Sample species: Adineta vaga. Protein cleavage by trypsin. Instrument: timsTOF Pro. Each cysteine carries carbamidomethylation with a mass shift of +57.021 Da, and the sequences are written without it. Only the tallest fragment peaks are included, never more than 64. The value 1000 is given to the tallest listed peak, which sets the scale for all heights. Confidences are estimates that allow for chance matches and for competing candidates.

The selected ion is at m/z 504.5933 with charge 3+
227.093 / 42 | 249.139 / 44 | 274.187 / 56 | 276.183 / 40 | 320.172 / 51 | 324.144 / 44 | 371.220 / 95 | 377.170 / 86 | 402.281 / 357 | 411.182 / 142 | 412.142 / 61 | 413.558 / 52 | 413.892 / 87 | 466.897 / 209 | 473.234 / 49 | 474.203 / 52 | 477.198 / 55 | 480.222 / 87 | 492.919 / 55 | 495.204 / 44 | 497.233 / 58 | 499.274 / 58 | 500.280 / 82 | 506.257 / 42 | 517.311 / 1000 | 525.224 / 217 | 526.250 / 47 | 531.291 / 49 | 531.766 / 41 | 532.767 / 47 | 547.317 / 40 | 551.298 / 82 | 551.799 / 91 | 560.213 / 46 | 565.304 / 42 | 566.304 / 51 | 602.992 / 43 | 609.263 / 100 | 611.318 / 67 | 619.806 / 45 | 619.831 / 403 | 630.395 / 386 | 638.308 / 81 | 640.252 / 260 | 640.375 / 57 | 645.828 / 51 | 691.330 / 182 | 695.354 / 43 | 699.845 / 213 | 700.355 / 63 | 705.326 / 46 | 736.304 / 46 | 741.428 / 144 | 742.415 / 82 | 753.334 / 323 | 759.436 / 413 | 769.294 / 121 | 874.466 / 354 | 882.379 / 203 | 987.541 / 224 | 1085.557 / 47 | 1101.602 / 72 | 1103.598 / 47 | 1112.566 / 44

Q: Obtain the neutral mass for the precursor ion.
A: 1510.758 Da = 3 × (m/z − 1.00728).

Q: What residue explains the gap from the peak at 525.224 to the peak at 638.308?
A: Difference 113.084, in line with leucine or isoleucine (L/I) (residue mass 113.084).

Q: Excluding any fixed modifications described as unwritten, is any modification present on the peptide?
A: Affirmative: formylation on S6.

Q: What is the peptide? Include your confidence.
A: LCHNLS[+27.9949]DLEKVR (90%)

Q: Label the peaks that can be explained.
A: 274.187 is y2 | 402.281 is y3 | 759.436 is y6 | 874.466 is y7 | 987.541 is y8 | 1101.602 is y9 | 551.298 is y9^2 | 619.831 is y10^2 | 699.845 is y11^2 | 466.897 is y11^3 | 411.182 is b3 | 525.224 is b4 | 638.308 is b5 | 753.334 is b6 | 377.170 is b6^2 | 741.428 is y6-H2O | 742.415 is y6-NH3 | 371.220 is y6-H2O^2 | 611.318 is y10-NH3^2 | 691.330 is y11-NH3^2 | 736.304 is b6-NH3 | 497.233 is a4 | 412.142 is CHN internal | 480.222 is HNLS[+27.9949] internal | 551.799 is y9^2 iso1